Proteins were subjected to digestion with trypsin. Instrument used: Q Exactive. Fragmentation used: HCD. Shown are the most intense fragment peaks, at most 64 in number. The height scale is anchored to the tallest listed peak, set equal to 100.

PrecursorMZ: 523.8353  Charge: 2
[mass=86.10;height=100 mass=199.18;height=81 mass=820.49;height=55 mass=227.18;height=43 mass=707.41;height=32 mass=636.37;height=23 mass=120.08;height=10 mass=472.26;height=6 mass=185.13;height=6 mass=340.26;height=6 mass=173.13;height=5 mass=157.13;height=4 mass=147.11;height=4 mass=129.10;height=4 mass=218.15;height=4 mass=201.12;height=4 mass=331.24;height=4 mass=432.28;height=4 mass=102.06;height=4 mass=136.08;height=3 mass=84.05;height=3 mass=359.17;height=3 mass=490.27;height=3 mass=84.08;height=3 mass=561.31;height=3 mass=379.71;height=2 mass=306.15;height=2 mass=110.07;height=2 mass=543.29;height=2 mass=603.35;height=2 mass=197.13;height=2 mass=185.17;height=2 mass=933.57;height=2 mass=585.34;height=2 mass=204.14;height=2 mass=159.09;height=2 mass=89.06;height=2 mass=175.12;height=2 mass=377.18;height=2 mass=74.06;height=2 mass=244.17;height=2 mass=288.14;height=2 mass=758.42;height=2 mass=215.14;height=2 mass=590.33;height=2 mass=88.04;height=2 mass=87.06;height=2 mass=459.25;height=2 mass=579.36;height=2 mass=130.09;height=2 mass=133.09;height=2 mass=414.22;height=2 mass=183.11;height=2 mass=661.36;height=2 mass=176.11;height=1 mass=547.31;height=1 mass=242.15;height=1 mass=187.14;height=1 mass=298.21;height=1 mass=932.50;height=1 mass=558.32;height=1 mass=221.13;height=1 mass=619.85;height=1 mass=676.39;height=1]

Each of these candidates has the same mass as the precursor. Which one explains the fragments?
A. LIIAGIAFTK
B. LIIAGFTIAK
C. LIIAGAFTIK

Answer: B, LIIAGFTIAK. Counting the matched b and y ions gives 8 for A, 10 for B and 8 for C.

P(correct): 99%
Peak assignments:
| m/z | ion |
|---|---|
| 74.06 | T immonium |
| 84.08 | K-NH3 immonium |
| 86.10 | L/I immonium |
| 120.08 | F immonium |
| 129.10 | y1-H2O |
| 130.09 | y1-NH3 |
| 147.11 | y1 |
| 157.13 | int IA-CO |
| 185.13 | int IA |
| 187.14 | int TI-CO |
| 197.13 | int TI-H2O |
| 199.18 | a2 |
| 201.12 | y2-NH3 |
| 215.14 | int TI |
| 218.15 | y2 |
| 227.18 | b2 |
| 242.15 | int IAG |
| 288.14 | int GFT-H2O |
| 298.21 | int IIA |
| 306.15 | int GFT |
| 331.24 | y3 |
| 340.26 | b3 |
| 377.18 | int AGFT |
| 432.28 | y4 |
| 636.37 | y6 |
| 707.41 | y7 |
| 820.49 | y8 |
| 933.57 | y9 |